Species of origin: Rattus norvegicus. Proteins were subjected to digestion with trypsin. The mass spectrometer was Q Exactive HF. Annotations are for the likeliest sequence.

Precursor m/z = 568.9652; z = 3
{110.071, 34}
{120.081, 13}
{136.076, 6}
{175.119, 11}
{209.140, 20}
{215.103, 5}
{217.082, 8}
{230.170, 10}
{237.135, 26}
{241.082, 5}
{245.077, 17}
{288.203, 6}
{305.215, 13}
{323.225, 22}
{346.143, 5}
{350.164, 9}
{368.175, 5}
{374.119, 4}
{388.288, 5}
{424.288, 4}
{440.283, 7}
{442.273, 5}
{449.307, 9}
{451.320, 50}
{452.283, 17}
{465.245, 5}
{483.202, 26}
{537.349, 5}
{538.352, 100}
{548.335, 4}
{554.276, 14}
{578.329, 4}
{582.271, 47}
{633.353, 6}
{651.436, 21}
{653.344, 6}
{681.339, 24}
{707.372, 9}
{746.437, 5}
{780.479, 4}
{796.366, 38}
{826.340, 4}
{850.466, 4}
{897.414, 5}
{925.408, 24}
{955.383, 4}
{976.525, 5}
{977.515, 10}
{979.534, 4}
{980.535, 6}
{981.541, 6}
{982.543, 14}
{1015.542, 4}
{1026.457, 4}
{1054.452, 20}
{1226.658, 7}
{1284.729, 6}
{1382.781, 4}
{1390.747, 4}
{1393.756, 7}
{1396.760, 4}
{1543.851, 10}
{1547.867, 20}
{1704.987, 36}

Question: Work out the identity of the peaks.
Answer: y1 (451.320), y2 (538.352), y3 (651.436), y4 (780.479), b2 (237.135), b3 (368.175), b4 (483.202), b5 (582.271), b6 (681.339), b7 (796.366), b8 (925.408), b9 (1054.452), b3-H2O (350.164), a2 (209.140), a5 (554.276), a6 (653.344), a8 (897.414), a9 (1026.457), internal DV (215.103), internal DE-CO (217.082), internal DE (245.077), internal VMD (346.143), internal DEE (374.119), imm. H (110.071), cleaved tag (305.215)

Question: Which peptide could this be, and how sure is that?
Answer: HVMDVVDEELSK[TMTpro]
Confidence in the match: confident, 99%
Other contenders: none found

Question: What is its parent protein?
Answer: Lon protease homolog, mitochondrial (Lonp1, Q924S5), residues 423 to 434.